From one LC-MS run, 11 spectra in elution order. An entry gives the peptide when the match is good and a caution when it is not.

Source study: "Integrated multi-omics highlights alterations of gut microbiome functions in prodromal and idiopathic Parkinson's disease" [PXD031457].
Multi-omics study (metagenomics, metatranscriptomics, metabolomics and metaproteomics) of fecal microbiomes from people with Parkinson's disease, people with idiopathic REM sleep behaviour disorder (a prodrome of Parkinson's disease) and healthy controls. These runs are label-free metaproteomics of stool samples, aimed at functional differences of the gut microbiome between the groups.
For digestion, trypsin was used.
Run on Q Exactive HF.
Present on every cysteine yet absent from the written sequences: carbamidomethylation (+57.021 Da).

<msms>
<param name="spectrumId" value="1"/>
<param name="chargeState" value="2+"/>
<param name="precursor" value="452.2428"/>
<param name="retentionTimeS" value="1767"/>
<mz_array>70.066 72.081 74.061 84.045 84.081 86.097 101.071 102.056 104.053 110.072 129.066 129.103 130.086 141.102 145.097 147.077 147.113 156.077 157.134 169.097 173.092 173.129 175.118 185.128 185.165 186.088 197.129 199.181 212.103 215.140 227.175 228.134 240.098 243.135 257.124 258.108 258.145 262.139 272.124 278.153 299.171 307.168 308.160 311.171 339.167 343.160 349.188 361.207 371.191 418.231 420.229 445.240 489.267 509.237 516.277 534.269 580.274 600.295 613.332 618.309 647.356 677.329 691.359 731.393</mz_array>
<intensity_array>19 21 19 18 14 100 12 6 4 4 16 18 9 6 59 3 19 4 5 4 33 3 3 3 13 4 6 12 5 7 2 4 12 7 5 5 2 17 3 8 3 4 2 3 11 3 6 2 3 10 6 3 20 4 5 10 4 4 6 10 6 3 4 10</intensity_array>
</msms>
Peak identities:
- y1, 147.113
- y2, 262.139
- y4, 489.267
- y5, 618.309
- b2, 215.140
- y1-H2O, 129.103
- y1-NH3, 130.086
- y5-H2O, 600.295
- b2-H2O, 197.129
- a1, 74.061
- int(NID), 343.160
- imm E-H2O, 84.045
- imm K-NH3, 84.081
- imm L/I, 86.097
- imm E, 102.056
Top candidate: TIAENIDK, probability 90%

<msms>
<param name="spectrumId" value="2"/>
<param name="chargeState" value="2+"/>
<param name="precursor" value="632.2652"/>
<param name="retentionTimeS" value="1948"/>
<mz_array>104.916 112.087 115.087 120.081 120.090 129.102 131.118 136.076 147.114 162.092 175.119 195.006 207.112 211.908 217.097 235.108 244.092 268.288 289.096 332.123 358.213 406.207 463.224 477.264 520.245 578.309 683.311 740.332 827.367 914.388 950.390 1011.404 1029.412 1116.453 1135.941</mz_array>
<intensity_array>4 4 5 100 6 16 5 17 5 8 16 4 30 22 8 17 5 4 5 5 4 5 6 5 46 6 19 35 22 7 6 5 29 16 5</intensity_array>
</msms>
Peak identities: none made
Top candidate: no confident match

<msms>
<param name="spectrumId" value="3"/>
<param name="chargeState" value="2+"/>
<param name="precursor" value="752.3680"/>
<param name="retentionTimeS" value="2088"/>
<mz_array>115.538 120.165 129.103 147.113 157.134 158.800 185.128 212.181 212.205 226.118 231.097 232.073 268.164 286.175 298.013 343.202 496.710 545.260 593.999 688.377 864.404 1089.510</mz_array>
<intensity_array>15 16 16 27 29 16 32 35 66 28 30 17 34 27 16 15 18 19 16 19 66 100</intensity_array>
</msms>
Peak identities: none made
Top candidate: unidentified

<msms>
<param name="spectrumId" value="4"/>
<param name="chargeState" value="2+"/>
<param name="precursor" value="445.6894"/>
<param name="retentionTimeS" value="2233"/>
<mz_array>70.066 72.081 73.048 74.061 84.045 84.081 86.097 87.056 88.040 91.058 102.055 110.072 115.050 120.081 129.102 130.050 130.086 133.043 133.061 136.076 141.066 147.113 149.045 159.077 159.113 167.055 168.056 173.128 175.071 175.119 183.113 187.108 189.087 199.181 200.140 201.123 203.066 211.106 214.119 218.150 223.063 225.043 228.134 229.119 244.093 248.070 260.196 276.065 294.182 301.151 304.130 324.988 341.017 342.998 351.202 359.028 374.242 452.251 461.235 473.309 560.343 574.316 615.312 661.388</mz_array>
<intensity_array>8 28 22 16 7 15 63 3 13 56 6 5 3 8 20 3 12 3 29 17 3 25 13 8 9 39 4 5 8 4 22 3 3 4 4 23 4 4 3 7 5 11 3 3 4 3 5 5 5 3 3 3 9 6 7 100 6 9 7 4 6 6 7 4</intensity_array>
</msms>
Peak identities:
- y1, 147.113
- y2, 294.182
- y3, 351.202
- y4, 452.251
- y5, 615.312
- b2, 276.065
- y1-H2O, 129.102
- y1-NH3, 130.086
- a1, 88.040
- a2, 248.070
- imm T, 74.061
- imm K-NH3, 84.081
- imm F, 120.081
- imm C(cam), 133.043
- imm Y, 136.076
Top candidate: DCYTGFK, probability 90%

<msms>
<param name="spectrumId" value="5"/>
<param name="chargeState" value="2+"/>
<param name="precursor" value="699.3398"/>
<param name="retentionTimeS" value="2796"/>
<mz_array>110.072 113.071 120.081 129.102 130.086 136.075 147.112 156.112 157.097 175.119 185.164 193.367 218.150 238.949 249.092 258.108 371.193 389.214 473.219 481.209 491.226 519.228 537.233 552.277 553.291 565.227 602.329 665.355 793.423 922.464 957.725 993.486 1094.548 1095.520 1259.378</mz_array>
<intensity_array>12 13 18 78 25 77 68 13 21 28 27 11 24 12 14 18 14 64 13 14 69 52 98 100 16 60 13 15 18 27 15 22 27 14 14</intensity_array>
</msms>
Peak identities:
- y1, 147.112
- y2, 218.150
- y4, 389.214
- y5, 552.277
- y6, 665.355
- y7, 793.423
- y8, 922.464
- y10, 1094.548
- b2, 157.097
- y1-NH3, 130.086
- a2, 129.102
- int(M[+15.9949]T), 249.092
- int(EQ), 258.108
- int(EQI), 371.193
- imm Y, 136.075
Top candidate: VGM[+15.9949]TAEQIYGNAK, probability 98%

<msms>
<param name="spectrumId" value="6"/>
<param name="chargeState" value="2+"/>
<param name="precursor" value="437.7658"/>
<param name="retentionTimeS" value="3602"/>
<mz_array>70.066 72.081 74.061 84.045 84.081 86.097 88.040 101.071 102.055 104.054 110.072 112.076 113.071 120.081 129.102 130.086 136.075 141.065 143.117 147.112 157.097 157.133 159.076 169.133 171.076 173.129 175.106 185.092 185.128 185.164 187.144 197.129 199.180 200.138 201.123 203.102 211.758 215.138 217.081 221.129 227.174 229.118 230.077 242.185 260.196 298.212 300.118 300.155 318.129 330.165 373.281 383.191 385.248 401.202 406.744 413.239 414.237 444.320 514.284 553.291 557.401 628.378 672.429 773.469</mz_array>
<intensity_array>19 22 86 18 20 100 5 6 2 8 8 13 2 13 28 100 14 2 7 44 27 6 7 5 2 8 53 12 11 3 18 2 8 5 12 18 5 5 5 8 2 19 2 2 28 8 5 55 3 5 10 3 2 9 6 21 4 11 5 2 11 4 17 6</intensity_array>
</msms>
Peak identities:
- y1, 147.112
- y2, 260.196
- y3, 373.281
- y4, 444.320
- y5, 557.401
- y6, 672.429
- y7, 773.469
- b2, 203.102
- b3, 318.129
- y1-H2O, 129.102
- y1-NH3, 130.086
- y2-H2O, 242.185
- b2-H2O, 185.092
- b3-H2O, 300.118
- a1, 74.061
- a2, 175.106
- int(LA-CO), 157.133
- int(LA), 185.128
- int(LI-CO), 199.180
- int(DL-CO), 201.123
- int(TD), 217.081
- int(LI), 227.174
- int(DL), 229.118
- int(LAL), 298.212
- int(DLA), 300.155
- int(TDL), 330.165
- int(TDLA), 401.202
- int(DLAL), 413.239
- imm K-NH3, 84.081
- imm L/I, 86.097
- imm D, 88.040
- int(DLAL) iso1, 414.237
Top candidate: TTDLALIK, probability 98%

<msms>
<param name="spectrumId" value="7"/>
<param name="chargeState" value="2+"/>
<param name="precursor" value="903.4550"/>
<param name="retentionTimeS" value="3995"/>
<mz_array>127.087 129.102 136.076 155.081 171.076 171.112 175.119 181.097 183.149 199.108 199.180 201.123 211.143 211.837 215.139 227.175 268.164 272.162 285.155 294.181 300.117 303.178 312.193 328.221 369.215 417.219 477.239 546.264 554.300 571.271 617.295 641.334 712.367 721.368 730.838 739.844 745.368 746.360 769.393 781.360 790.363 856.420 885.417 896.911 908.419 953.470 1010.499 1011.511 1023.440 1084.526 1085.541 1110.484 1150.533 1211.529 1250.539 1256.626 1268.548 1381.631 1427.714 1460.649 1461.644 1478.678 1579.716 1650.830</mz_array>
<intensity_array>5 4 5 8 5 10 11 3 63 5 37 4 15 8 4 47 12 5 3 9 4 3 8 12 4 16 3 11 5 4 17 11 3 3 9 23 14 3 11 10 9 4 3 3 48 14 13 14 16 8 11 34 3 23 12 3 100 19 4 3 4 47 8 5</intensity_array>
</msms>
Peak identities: none made
Top candidate: no peptide assigned

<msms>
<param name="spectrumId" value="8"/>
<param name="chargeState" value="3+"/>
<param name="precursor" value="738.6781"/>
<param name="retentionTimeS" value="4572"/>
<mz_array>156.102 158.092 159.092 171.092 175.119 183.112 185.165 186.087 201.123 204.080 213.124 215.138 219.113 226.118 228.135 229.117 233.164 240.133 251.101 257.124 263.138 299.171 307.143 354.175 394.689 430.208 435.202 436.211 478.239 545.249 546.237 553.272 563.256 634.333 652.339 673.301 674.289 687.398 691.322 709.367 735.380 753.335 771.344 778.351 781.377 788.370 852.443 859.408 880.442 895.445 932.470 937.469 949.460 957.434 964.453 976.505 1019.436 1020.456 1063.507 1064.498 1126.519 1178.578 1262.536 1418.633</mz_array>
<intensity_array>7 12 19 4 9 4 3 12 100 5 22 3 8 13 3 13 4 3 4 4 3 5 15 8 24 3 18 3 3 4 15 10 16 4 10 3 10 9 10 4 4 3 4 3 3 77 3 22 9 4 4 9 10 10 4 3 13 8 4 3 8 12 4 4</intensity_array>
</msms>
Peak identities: none made
Top candidate: no peptide assigned

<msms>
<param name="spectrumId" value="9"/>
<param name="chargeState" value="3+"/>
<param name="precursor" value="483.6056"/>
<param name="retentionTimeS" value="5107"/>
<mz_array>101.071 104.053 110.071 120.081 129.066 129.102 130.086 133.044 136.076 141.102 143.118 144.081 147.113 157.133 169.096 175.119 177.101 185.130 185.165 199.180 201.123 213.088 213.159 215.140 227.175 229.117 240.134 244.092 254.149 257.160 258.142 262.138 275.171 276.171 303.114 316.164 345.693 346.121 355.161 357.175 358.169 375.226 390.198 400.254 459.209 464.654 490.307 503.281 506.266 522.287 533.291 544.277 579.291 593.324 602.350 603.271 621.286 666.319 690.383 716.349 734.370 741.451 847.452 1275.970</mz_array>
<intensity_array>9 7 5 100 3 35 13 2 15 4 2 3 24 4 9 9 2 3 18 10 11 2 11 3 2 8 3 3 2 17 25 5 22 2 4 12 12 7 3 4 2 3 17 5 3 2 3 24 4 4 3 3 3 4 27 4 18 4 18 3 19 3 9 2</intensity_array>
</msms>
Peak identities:
- y1, 147.113
- y2, 275.171
- y3, 390.198
- y4, 503.281
- y5, 602.350
- b2, 276.171
- b5, 621.286
- b6, 734.370
- b7, 847.452
- y1-H2O, 129.102
- y1-NH3, 130.086
- y2-H2O, 257.160
- y2-NH3, 258.142
- b5-H2O, 603.271
- int(LV-CO), 185.165
- int(LL-CO), 199.180
- int(DL-CO), 201.123
- int(LV), 213.159
- int(LL), 227.175
- int(DL), 229.117
- int(DQ), 244.092
- int(TED), 346.121
- int(LDQ), 357.175
- int(TEDL), 459.209
- imm Q, 101.071
- imm F, 120.081
Top candidate: KFTEDLLVLDQK, probability 99%

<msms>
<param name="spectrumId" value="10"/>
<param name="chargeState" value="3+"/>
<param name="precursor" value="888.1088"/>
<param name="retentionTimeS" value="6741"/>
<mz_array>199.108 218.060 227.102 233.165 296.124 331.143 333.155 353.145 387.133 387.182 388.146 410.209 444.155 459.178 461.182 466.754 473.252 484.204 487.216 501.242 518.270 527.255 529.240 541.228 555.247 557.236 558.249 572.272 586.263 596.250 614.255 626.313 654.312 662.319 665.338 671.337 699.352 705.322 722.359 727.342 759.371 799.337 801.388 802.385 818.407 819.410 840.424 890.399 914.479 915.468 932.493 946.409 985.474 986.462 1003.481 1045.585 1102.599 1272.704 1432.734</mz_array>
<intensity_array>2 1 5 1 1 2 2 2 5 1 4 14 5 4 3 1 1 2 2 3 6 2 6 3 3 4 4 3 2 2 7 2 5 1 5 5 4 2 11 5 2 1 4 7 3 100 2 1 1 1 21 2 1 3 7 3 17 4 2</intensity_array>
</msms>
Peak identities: none made
Top candidate: not identified

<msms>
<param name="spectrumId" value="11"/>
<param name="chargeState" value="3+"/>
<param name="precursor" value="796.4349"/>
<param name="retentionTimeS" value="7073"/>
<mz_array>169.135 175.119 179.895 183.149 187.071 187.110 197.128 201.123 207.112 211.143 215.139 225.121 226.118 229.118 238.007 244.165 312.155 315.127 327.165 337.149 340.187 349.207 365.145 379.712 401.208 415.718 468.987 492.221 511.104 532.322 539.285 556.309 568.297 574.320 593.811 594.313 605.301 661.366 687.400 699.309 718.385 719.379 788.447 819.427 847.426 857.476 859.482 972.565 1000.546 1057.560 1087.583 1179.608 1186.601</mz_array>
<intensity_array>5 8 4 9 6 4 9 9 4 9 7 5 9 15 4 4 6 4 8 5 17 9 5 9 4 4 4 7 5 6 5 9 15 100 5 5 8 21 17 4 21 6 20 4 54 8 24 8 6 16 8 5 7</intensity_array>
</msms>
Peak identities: none made
Top candidate: unknown